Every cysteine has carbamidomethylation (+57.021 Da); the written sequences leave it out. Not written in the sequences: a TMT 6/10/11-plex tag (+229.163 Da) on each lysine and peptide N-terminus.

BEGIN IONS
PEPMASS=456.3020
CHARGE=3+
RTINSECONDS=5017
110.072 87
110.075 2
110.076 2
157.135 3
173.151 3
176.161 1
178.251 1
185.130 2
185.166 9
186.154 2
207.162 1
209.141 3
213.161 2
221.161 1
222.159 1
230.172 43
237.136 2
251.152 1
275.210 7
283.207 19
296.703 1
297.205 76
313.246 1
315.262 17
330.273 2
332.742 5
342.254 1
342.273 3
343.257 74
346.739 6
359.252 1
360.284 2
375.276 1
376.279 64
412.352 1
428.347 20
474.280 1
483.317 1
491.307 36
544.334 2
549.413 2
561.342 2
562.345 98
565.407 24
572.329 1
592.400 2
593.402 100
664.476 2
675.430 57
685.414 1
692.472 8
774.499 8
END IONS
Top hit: LIHVIADK
Confidence in the match: confident, 99%
Theoretical neutral mass: 1365.8750 Da
Intensity explained: 92%
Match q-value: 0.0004
Organism: Desulfitobacterium hafniense
Precursor neutral mass: 1365.884 Da
Interpreted peaks: 110.07 is Imm-H, 157.14 is int IA-CO, 185.13 is int IA, 185.17 is int VI-CO, 209.14 is int HV-CO, 213.16 is int VI, 230.17 is intact tag, 237.14 is int HV, 251.15 is int IH, 297.21 is b3++, 315.26 is a1+, 343.26 is b1+, 346.74 is b4++, 359.25 is y1-NH3+, 376.28 is y1+, 428.35 is a2+, 474.28 is y2-NH3+, 491.31 is y2+, 544.33 is y3-H2O+, 562.35 is y3+, 565.41 is a3+, 593.40 is b3+, 664.48 is a4+, 675.43 is y4+, 692.47 is b4+, 774.50 is y5+

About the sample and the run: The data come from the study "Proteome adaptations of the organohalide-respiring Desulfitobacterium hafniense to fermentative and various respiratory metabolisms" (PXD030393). Taxonomy: Desulfitobacterium hafniense DCB-2. Sample conditions: strain: DCB-2; material: cells; extract: OFF-Gel peptide fraction; fraction: 09. Protease: trypsin. MS instrument: Orbitrap Fusion Lumos | fragmentation: HCD.